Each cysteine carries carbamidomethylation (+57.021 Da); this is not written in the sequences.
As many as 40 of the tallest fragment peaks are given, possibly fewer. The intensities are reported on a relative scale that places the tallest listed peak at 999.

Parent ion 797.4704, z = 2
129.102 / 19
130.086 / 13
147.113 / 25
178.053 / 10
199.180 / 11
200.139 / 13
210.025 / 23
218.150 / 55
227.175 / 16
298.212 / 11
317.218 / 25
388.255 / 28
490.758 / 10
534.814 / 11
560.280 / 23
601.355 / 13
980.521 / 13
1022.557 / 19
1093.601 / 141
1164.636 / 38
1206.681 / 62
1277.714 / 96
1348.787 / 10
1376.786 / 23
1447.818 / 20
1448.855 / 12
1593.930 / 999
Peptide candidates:
1) LLAIDRDPQAIAVAK, 0.99
Calculated mass: 1592.9250 Da | Bond coverage: 9 of 14 | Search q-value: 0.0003 | Observed mass: 1592.926 Da | Order taken from the database: I4-D5, R6-Q9
Assignments: y1 at 147.113 | y2 at 218.150 | y3 at 317.218 | y4 at 388.255 | y10^2+ at 534.814 | b2 at 227.175 | b3 at 298.212 | b9 at 1022.557 | b10 at 1093.601 | b11 at 1206.681 | b12 at 1277.714 | b13 at 1376.786 | b14 at 1447.818 | y1-H2O at 129.102 | y1-NH3 at 130.086 | y2-H2O at 200.139 | a2 at 199.180 | a13 at 1348.787 | parent at 1593.930

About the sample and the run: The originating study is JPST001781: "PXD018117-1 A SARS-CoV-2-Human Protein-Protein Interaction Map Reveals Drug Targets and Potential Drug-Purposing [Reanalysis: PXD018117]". Cleaved with trypsin. What were the spectra measured on? Q Exactive Plus.